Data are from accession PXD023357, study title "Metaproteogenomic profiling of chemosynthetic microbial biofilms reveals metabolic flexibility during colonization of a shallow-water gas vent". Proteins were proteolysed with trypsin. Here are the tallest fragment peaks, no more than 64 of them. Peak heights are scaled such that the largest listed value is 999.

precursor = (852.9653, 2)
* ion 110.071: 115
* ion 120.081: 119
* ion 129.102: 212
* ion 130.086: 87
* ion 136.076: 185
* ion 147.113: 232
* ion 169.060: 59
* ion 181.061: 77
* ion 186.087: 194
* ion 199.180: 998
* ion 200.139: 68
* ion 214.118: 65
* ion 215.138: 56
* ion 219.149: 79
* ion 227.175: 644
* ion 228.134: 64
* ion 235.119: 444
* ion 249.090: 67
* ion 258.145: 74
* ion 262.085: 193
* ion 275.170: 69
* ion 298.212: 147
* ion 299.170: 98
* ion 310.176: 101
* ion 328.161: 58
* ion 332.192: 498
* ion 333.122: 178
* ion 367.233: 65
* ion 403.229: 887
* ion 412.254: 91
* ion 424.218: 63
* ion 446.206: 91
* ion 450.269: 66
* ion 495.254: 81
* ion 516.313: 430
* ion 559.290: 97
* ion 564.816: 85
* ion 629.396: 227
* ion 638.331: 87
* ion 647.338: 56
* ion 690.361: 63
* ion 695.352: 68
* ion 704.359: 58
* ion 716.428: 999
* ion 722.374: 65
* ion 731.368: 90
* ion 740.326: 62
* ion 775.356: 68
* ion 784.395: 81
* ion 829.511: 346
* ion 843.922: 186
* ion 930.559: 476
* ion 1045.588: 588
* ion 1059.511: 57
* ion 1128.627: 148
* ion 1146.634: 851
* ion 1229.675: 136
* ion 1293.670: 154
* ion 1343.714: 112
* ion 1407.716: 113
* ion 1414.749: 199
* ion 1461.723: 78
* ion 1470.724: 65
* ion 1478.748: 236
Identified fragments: y1 147.113; y2 275.170; y3 332.192; y4 403.229; y5 516.313; y6 629.396; y7 716.428; y8 829.511; y9 930.559; y10 1045.588; y11 1146.634; y12 1293.670; y12^2 647.338; y13 1407.716; y13^2 704.359; y14 1478.748; b2 227.175; b3 298.212; b4 412.254; b5 559.290; b7 775.356; y1-18 129.102; y1-17 130.086; y2-17 258.145; y11-18 1128.627; y11-18^2 564.816; y12-64 1229.675; y12-18^2 638.331; y13-64 1343.714; y13-18^2 695.352; y14-64 1414.749; y14-17 1461.723; y14-17^2 731.368; a2 199.180; int(AN) 186.087; int(TI) 215.138; int(M[Oxidation]T) 249.090; int(NM[Oxidation]) 262.085; int(IAN) 299.170; int(ANM[Oxidation]) 333.122; int(IANM[Oxidation]) 446.206
Proposed peptides:
1) LIANM[Oxidation]TDTISLIAGQK 99%
Mods: oxidation on M5
Elemental formula: C73H129N19O25S
Monoisotopic mass: 1703.9128 Da
Error: +1.9 ppm
Share of listed intensity explained: 82%
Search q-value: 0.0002
Stretches of unproven order: none